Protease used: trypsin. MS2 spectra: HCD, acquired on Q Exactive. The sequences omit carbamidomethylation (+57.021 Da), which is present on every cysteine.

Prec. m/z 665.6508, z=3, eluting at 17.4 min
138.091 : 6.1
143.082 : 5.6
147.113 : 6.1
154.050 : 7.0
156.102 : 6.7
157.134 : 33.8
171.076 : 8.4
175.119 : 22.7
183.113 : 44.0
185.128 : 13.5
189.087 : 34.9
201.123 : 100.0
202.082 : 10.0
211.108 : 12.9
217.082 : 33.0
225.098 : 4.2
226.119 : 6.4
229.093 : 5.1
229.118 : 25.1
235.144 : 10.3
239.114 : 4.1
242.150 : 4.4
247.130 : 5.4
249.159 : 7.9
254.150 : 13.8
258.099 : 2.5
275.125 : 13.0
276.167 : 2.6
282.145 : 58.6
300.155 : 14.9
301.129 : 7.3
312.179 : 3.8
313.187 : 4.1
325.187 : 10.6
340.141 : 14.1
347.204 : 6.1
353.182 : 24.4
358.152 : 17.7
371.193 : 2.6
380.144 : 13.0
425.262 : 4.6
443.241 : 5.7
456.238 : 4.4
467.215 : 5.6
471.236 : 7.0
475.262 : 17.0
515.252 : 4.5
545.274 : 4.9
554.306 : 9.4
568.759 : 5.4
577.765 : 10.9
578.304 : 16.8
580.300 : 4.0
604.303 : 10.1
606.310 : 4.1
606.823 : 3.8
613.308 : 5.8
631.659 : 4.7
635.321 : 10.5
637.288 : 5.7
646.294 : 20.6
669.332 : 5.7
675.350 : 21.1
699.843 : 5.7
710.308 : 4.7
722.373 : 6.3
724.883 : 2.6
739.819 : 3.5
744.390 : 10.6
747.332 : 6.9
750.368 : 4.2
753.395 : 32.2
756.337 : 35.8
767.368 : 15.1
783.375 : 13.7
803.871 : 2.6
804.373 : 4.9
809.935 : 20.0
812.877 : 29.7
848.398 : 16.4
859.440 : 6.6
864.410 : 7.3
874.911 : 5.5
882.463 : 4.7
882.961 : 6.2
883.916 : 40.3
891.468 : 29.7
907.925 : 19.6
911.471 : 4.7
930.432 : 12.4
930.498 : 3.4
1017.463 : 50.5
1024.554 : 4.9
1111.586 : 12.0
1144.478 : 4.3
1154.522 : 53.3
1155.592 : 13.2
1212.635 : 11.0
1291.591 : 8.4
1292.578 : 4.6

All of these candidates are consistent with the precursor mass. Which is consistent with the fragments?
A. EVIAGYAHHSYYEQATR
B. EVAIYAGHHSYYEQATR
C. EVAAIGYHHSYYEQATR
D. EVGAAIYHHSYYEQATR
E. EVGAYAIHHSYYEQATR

C, sequence EVAAIGYHHSYYEQATR.

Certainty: almost certain
Marked peaks: 143.082 (int(AA)) | 157.134 (int(AI-CO)) | 175.119 (y1) | 185.128 (int(AI)) | 201.123 (a2) | 211.108 (b2-H2O) | 225.098 (int(HS)) | 229.118 (b2) | 242.150 (int(VAA)) | 247.130 (int(HH-CO)) | 275.125 (int(HH)) | 276.167 (y2) | 282.145 (b3-H2O) | 300.155 (b3) | 301.129 (int(YH)) | 313.187 (int(AAIG)) | 347.204 (y3) | 353.182 (b4-H2O) | 358.152 (int(GYH)) | 371.193 (b4) | 471.236 (int(IGYH)) | 475.262 (y4) | 568.759 (y9-H2O++) | 577.765 (y9++) | 604.303 (y5) | 637.288 (y10-H2O++) | 646.294 (y10++) | 747.332 (y12-H2O++) | 756.337 (y12++) | 767.368 (y6) | 803.871 (y13-H2O++) | 804.373 (y13-NH3++) | 812.877 (y13++) | 848.398 (y14++) | 874.911 (y15-H2O++) | 883.916 (y15++) | 930.432 (y7) | 1017.463 (y8) | 1154.522 (y9) | 1291.591 (y10)